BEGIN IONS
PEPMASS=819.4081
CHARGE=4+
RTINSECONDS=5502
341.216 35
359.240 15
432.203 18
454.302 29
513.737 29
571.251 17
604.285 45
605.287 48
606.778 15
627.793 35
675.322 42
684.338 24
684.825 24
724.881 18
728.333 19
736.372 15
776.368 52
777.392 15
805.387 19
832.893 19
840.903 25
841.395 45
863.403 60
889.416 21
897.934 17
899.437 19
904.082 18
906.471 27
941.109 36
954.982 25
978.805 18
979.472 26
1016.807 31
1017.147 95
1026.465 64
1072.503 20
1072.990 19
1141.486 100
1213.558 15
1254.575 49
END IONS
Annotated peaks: 604.285 y4, 675.322 y5, 776.368 y6, 863.403 y7, 432.203 y7 2+, 1026.465 y8, 513.737 y8 2+, 1141.486 y9, 571.251 y9 2+, 1254.575 y10, 627.793 y10 2+, 684.338 y11 2+, 805.387 y13 2+, 840.903 y14 2+, 941.109 y24 3+, 978.805 y25 3+, 1016.807 y26 3+, 341.216 b3, 454.302 b4, 1017.147 y26 3+ iso1
Likeliest peptide: LLNILEEHGIGEEFANQLIDYSTAYEHR (good)
Molecular formula: C146H220N38O48
Calculated monoisotopic mass: 3273.5942 Da
Error: +2.8 ppm
Bonds covered: 13 of 27
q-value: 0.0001
Observed mass: 3273.603 Da

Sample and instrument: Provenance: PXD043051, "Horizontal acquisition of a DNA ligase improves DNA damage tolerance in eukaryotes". The biological source of the sample is Adineta vaga. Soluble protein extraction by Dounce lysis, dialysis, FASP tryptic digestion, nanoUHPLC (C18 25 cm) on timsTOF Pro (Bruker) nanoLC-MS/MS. Recorded for this sample: material: whole animal soluble protein extract. The peptides come from proteins digested with trypsin. The spectra were recorded on timsTOF Pro.